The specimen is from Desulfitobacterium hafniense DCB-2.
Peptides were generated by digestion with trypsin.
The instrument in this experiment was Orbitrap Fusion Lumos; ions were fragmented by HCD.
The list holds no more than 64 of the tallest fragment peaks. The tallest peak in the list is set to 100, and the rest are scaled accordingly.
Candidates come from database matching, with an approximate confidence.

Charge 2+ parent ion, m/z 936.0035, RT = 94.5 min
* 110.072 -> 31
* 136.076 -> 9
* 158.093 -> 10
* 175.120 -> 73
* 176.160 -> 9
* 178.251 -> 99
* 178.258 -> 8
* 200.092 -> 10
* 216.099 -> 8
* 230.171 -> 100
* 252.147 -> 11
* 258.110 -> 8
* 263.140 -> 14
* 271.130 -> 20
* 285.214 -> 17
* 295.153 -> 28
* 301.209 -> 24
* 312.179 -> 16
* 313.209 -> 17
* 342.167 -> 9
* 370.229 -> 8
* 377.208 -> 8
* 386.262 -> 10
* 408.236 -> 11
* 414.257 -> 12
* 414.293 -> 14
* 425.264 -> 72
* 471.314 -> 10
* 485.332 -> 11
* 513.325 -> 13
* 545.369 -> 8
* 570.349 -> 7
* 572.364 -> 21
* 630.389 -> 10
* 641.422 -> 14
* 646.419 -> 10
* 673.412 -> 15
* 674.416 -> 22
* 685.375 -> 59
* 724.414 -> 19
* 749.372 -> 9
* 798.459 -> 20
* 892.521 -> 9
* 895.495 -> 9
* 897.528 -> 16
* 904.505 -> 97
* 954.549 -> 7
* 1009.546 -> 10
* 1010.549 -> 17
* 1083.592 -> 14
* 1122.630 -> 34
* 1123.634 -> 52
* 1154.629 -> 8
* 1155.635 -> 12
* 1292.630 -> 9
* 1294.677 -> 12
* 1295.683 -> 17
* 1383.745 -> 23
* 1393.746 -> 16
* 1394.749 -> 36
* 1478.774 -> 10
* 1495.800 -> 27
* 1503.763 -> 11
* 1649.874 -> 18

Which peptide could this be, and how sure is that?
  [+229.1629]-M[+15.9949]TVGDIVGEAIDIHR (very strong, 99%)

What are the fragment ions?
imm H 110.072, y1-17 158.093, y1 175.120, intact tag 230.171, internal GEA 258.110, y2-17 295.153, y2 312.179, b1 377.208, y3-17 408.236, b2-64 414.257, y3 425.264, b3-64 513.325, b4-64 570.349, b5-64 685.375, y6 724.414, b5 749.372, b6-64 798.459, b7-64 897.528, b8-64 954.549, y9 1009.546, b9-64 1083.592, y10 1122.630, b10-64 1154.629, b10-64 iso1 1155.635, y12 1294.677, y12 iso1 1295.683, y13 1393.746

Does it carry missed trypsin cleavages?
Missed sites: 0.

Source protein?
Oligopeptide/dipeptide ABC transporter, ATPase subunit (Dhaf_3017, B8FZX9), residues 108 to 122.

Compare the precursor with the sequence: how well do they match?
The theoretical m/z is 935.9983, which gives an error of +5.5 ppm.

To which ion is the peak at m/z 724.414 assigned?
The peak at m/z 724.414 is the ion y6, which here means the last 6 residues (AIDIHR), charge 1+.